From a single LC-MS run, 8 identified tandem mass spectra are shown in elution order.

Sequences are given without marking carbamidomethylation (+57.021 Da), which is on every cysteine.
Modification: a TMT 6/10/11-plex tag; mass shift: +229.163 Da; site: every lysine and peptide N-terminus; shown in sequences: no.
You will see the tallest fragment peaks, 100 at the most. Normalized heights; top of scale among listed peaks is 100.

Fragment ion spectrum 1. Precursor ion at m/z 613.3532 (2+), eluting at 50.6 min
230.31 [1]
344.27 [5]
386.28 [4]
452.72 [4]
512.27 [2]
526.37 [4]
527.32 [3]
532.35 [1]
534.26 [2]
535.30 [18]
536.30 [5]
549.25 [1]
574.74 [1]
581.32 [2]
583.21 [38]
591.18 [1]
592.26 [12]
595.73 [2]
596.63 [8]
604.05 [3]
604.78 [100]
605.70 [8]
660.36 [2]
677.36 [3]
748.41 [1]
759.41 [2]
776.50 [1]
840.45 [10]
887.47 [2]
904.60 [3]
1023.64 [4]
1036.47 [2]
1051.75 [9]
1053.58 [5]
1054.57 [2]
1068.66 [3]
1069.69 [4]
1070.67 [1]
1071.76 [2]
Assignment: RYQVQFR
Probability: 98%
Mods: only the fixed ones; Precursor error: -1.0 ppm; Explained intensity: 49%; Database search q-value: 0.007; Source protein: 60S ribosomal protein L5 (PAPYR_5505, A0ABQ8UHN3)
Explained peaks:
* 386.28 = b1
* 526.37 = b6^2
* 604.78 = precursor-H2O^2
* 759.41 = b4-NH3
* 776.50 = b4
* 840.45 = y6
* 887.47 = b5-NH3
* 904.60 = b5
* 1023.64 = a6
* 1051.75 = b6

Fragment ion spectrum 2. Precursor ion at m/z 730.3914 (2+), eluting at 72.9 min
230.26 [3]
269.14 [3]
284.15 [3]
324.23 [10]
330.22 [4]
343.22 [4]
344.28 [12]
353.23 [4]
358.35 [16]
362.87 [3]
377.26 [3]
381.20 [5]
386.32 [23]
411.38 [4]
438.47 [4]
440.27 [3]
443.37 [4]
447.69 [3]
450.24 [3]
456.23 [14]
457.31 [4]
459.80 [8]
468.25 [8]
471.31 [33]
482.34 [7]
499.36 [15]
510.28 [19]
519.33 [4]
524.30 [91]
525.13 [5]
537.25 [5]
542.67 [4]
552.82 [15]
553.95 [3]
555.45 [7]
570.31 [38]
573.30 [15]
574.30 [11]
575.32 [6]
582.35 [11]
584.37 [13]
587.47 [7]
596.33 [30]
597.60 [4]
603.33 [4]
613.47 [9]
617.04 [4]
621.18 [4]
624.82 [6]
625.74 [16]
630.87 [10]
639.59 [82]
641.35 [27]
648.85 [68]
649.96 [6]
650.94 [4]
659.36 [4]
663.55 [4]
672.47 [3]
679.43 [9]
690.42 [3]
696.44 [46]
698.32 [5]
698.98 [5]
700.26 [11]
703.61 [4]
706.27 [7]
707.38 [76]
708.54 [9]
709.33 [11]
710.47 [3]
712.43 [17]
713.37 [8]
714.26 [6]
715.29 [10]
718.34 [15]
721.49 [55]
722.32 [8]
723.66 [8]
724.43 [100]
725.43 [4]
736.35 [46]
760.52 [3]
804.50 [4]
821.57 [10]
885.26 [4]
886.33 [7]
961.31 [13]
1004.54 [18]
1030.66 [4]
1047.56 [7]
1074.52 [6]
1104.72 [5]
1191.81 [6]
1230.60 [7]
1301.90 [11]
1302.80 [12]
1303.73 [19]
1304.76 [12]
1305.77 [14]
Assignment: RLPQPPEGSSY
Probability: 99%
Mods: only the fixed ones; Precursor error: +0.9 ppm; Explained intensity: 47%; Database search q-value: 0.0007; Source protein: Ubiquitin-conjugating enzyme (PAPYR_10118, A0ABQ8UAI9)
Explained peaks:
* 269.14 = y2
* 358.35 = a1
* 386.32 = b1
* 459.80 = b6^2
* 471.31 = a2
* 482.34 = b2-NH3
* 499.36 = b2
* 524.30 = b7^2
* 552.82 = b8^2
* 596.33 = b3
* 621.18 = y6-H2O
* 696.44 = a4
* 707.38 = b4-NH3
* 708.54 = b4-NH3 M+1
* 718.34 = y7-H2O
* 721.49 = precursor-H2O^2
* 724.43 = b4
* 725.43 = b4 M+1
* 736.35 = y7
* 804.50 = b5-NH3
* 821.57 = b5
* 961.31 = y9
* 1030.66 = b7-NH3
* 1047.56 = b7
* 1074.52 = y10
* 1104.72 = b8
* 1191.81 = b9

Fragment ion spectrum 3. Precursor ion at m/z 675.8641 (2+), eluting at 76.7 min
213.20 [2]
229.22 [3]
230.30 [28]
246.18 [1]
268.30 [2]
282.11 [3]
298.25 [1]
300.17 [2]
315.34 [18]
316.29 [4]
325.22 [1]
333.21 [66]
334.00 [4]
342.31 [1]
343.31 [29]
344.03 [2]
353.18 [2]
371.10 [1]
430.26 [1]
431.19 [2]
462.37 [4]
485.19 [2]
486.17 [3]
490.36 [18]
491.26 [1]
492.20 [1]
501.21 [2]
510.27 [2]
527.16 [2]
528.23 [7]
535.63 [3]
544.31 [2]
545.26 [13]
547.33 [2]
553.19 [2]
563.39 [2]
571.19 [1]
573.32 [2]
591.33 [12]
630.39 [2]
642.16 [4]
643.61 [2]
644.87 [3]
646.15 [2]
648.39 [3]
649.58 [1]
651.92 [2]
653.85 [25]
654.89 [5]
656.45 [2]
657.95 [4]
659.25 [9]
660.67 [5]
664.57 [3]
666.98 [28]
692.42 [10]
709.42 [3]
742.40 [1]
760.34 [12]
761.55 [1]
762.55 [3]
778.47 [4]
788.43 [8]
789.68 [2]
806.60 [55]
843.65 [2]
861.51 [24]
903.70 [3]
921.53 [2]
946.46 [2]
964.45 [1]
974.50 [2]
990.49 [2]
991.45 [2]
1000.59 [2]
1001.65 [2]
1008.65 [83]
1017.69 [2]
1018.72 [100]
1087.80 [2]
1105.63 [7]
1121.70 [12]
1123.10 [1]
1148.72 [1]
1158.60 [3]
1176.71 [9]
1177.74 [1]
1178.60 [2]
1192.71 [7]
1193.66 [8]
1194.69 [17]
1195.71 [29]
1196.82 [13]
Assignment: IFTTNPDSAR
Probability: 99%
Mods: only the fixed ones; Precursor error: -0.4 ppm; Explained intensity: 67%; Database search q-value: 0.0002; Source protein: UDP-glucose 6-dehydrogenase (PAPYR_8989, A0ABQ8U9G9)
Explained peaks:
* 229.22 = y2-NH3
* 315.34 = a1
* 333.21 = y3
* 343.31 = b1
* 462.37 = a2
* 490.36 = b2
* 491.26 = b2 M+1
* 528.23 = y5-NH3
* 545.26 = y5
* 591.33 = b3
* 659.25 = y6
* 664.57 = a4
* 666.98 = precursor-H2O^2
* 692.42 = b4
* 760.34 = y7
* 778.47 = a5
* 788.43 = b5-H2O
* 806.60 = b5
* 861.51 = y8
* 903.70 = b6
* 1008.65 = y9
* 1018.72 = b7
* 1105.63 = b8
* 1158.60 = b9-H2O
* 1176.71 = b9
* 1177.74 = b9 M+1

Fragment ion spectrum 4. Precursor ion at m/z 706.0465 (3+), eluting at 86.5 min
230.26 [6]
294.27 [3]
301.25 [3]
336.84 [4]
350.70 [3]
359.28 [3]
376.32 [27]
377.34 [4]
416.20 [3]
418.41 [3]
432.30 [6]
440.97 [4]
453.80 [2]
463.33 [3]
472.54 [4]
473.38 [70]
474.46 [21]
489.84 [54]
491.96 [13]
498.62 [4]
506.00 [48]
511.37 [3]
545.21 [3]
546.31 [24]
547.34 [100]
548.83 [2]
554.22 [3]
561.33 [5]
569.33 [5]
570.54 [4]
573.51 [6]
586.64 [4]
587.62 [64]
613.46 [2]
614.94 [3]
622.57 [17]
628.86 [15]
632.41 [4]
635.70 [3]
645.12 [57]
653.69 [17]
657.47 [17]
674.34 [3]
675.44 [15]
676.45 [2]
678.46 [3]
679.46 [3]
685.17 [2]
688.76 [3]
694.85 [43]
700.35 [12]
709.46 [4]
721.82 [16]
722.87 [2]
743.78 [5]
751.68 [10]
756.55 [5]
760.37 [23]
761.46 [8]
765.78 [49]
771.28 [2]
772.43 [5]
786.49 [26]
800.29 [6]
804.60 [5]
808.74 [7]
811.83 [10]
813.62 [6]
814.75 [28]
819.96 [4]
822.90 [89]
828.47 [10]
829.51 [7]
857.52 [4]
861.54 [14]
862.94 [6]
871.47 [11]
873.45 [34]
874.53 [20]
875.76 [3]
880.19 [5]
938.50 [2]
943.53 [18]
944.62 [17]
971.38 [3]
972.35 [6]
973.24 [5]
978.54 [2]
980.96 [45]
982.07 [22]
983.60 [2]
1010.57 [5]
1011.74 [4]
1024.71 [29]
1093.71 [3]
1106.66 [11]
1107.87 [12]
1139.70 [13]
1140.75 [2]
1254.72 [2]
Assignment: EMAAQIHYDQLNPK
Probability: 99%
Mods: only the fixed ones; Precursor error: -0.6 ppm; Explained intensity: 43%; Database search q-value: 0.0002; Source protein: Highly reducing polyketide synthase sdnO (PAPYR_8743, A0ABQ8UFG9)
Explained peaks:
* 376.32 = y1
* 377.34 = y1 M+1
* 473.38 = y2
* 474.46 = y2 M+1
* 506.00 = b7^2
* 561.33 = b3
* 587.62 = b8^2 or y3
* 622.57 = y8^2
* 632.41 = b4
* 645.12 = b9^2
* 760.37 = b5
* 761.46 = b5 M+1
* 765.78 = b11^2
* 822.90 = b12^2
* 828.47 = y5
* 829.51 = y5 M+1
* 873.45 = b6
* 874.53 = b6 M+1
* 943.53 = y6
* 1010.57 = b7
* 1106.66 = y7

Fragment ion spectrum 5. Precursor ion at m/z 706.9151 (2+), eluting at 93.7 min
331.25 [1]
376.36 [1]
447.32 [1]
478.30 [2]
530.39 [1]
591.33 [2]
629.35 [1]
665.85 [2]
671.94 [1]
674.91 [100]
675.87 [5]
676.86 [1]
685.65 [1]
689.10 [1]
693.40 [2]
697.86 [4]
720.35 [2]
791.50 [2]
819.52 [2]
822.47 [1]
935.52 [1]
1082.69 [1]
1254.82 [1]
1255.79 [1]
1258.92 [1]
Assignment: TFIEVM[Oxidation]AK
Probability: 90%
Mods: oxidation on M6; Precursor error: +0.4 ppm; Explained intensity: 9%; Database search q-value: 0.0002; Source protein: CDT1 Geminin-binding domain-containing protein (PAPYR_1409, A0ABQ8USV4)
Explained peaks:
* 331.25 = b1
* 447.32 = y2
* 478.30 = b2
* 697.86 = precursor-H2O^2
* 720.35 = b4
* 819.52 = b5

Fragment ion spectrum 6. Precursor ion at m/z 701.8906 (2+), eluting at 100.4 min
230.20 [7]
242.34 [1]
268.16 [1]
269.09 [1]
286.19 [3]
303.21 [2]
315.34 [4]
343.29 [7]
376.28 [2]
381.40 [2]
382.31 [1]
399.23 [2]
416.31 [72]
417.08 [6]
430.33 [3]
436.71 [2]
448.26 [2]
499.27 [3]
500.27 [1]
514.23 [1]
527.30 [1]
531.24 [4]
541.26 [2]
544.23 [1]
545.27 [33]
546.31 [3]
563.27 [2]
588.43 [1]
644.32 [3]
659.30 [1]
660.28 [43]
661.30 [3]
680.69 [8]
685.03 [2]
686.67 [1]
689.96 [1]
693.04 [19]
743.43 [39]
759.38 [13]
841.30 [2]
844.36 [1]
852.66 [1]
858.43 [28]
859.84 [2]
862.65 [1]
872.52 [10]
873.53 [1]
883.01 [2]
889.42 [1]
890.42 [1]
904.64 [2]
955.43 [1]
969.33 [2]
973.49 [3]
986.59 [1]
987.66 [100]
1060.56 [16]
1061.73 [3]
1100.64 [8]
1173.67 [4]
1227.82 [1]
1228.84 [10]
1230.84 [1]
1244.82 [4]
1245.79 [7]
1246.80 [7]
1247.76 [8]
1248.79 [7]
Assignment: LSDDVIDIQR
Probability: 99%
Mods: only the fixed ones; Precursor error: -0.0 ppm; Explained intensity: 79%; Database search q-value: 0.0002; Source protein: Alpha-1,4 glucan phosphorylase (PAPYR_3115, A0ABQ8UUU0)
Explained peaks:
* 286.19 = y2-NH3
* 315.34 = a1
* 343.29 = b1
* 416.31 = y3
* 430.33 = b2
* 531.24 = y4
* 545.27 = b3
* 546.31 = b3 M+1
* 644.32 = y5
* 660.28 = b4
* 661.30 = b4 M+1
* 693.04 = precursor-H2O^2
* 743.43 = y6
* 759.38 = b5
* 858.43 = y7
* 872.52 = b6
* 873.53 = b6 M+1
* 973.49 = y8
* 987.66 = b7
* 1060.56 = y9
* 1061.73 = y9 M+1
* 1100.64 = b8
* 1228.84 = b9

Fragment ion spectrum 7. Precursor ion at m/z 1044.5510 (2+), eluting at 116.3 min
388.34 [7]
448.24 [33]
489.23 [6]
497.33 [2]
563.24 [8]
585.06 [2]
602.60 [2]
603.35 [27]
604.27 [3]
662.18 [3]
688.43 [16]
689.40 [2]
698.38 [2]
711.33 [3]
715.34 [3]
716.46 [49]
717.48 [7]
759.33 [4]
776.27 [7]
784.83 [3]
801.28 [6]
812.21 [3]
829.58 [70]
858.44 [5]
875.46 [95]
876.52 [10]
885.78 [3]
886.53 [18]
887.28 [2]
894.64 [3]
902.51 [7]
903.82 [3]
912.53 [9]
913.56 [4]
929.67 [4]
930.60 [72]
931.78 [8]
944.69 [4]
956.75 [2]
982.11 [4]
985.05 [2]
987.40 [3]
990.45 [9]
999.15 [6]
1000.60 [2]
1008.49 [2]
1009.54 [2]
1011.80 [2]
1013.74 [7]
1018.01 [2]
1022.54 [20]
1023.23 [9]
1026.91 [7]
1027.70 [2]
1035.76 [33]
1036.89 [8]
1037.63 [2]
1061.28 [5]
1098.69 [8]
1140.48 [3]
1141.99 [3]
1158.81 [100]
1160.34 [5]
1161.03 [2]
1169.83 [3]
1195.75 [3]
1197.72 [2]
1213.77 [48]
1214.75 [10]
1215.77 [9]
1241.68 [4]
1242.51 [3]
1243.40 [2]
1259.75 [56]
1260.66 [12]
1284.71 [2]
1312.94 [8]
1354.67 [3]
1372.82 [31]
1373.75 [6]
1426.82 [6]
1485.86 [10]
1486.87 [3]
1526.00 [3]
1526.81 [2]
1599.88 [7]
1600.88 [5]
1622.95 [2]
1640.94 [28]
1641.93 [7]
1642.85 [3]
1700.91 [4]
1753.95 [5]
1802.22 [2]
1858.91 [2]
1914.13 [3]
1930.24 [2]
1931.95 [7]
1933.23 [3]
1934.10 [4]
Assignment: GTTNLLTPADVNVDICR
Probability: 99%
Mods: only the fixed ones; Precursor error: -0.5 ppm; Explained intensity: 80%; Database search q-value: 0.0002; Source protein: Carbohydrate kinase family protein (PAPYR_4994, A0ABQ8UK58)
Explained peaks:
* 388.34 = b2
* 448.24 = y3
* 489.23 = b3
* 563.24 = y4
* 603.35 = b4
* 604.27 = b4 M+1
* 688.43 = a5
* 698.38 = b5-H2O
* 716.46 = b5
* 717.48 = b5 M+1
* 759.33 = y6-NH3
* 829.58 = b6
* 858.44 = y7-NH3
* 875.46 = y7
* 876.52 = y7 M+1
* 902.51 = a7
* 912.53 = b7-H2O
* 930.60 = b7
* 931.78 = b7 M+1
* 990.45 = y8
* 1027.70 = b8
* 1035.76 = precursor-H2O^2
* 1098.69 = b9
* 1158.81 = y10
* 1195.75 = b10-H2O
* 1213.77 = b10
* 1214.75 = b10 M+1
* 1241.68 = y11-H2O
* 1242.51 = y11-H2O M+1
* 1259.75 = y11
* 1260.66 = y11 M+1
* 1312.94 = b11
* 1354.67 = y12-H2O
* 1372.82 = y12
* 1373.75 = y12 M+1
* 1426.82 = b12
* 1485.86 = y13
* 1486.87 = y13 M+1
* 1526.00 = b13
* 1526.81 = b13 M+1
* 1599.88 = y14
* 1600.88 = y14 M+1
* 1622.95 = b14-H2O
* 1640.94 = b14
* 1641.93 = b14 M+1
* 1700.91 = y15
* 1753.95 = b15
* 1914.13 = b16

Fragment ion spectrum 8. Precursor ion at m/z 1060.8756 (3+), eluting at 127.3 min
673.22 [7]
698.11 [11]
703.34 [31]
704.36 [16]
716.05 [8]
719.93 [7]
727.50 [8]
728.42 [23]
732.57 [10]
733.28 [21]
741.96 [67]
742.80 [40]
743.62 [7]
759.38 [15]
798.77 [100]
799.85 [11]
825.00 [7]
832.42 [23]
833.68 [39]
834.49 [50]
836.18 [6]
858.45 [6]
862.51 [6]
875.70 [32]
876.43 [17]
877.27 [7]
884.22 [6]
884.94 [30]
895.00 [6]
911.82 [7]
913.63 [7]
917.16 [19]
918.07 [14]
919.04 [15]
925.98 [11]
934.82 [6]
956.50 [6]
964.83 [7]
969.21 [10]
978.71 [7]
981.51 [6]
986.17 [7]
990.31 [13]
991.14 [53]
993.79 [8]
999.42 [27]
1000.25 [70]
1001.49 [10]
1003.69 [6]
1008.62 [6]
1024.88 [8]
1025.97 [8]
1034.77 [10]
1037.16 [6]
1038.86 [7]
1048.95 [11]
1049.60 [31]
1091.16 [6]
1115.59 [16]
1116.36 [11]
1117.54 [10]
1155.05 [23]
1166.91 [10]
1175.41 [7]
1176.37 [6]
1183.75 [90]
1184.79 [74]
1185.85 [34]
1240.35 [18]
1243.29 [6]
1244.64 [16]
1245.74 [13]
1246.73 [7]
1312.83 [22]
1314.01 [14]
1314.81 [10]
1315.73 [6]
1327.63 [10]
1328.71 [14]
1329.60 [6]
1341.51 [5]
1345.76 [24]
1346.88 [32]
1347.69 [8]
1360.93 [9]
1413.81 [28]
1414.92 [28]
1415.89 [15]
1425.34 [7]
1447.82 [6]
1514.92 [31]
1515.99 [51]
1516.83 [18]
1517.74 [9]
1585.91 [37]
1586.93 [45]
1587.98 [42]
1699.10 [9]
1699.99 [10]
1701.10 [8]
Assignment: GTLSDEPADETHLATTEPVIVELAETGR
Probability: 90%
Mods: only the fixed ones; Precursor error: +0.4 ppm; Explained intensity: 41%; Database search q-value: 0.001; Source protein: Nuclear protein localization protein 4 (PAPYR_5351, A0ABQ8UJ45)
Explained peaks:
* 703.34 = b5
* 704.36 = b5 M+1
* 741.96 = b12^2
* 798.77 = b13^2
* 832.42 = b6
* 875.70 = b15-H2O^2
* 925.98 = b16-H2O^2 or y26-H2O^3
* 969.21 = y18^2
* 999.42 = b17^2
* 1091.16 = y20^2
* 1115.59 = b9
* 1175.41 = y22^2
* 1183.75 = y11
* 1184.79 = y11 M+1
* 1244.64 = b10
* 1245.74 = b10 M+1
* 1312.83 = y12
* 1314.01 = y12 M+1
* 1327.63 = b11-H2O
* 1345.76 = b11
* 1413.81 = y13
* 1414.92 = y13 M+1
* 1447.82 = y27^2
* 1514.92 = y14
* 1585.91 = y15
* 1699.10 = y16
* 1699.99 = y16 M+1

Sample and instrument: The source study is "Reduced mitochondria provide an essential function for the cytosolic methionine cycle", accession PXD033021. The sample was prepared from Paratrimastix pyriformis. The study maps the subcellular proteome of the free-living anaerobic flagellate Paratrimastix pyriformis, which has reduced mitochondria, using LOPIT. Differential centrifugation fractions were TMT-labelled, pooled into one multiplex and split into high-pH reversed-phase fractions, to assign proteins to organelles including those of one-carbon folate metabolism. Recorded for this sample: material: cells; tmt channels: differential centrifugation subcellular fractions (LOPIT). Digestion was done with trypsin. The fragmentation method was CID, and the measurements were made on Orbitrap Fusion. Fragment masses are of low resolution, good to about 0.5 m/z.